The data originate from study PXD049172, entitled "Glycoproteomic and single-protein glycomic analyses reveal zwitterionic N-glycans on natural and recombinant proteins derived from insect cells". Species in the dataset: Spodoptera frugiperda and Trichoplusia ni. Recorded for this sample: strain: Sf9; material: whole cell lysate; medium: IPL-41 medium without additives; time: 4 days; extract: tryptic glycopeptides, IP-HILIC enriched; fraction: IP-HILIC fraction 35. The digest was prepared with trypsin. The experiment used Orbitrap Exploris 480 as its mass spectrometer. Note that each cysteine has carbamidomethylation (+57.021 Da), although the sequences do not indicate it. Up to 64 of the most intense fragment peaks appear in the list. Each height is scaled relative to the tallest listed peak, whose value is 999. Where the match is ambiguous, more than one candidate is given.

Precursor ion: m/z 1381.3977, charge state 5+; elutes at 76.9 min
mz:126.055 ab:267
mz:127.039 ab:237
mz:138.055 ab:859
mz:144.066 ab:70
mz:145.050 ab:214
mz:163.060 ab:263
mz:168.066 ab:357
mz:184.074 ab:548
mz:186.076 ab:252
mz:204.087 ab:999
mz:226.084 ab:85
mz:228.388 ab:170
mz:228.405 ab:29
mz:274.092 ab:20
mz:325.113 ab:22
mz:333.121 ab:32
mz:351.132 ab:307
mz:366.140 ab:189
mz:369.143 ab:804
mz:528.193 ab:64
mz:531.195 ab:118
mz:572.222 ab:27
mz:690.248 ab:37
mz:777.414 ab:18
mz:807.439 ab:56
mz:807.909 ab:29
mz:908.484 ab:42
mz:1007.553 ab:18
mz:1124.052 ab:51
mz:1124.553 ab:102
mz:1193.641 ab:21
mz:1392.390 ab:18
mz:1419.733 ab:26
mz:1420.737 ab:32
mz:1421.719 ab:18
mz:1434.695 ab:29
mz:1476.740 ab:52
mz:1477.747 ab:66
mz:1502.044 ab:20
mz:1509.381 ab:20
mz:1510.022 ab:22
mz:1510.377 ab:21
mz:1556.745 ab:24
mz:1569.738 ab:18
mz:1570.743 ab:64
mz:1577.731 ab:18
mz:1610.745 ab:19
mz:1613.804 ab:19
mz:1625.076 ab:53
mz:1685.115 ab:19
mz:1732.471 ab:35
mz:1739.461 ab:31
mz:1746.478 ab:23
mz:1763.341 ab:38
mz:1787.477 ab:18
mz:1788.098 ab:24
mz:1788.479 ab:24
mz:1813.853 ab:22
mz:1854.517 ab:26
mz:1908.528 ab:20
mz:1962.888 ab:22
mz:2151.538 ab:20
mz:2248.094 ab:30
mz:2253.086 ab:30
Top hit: no reliable match
Neutral mass: 6901.952 Da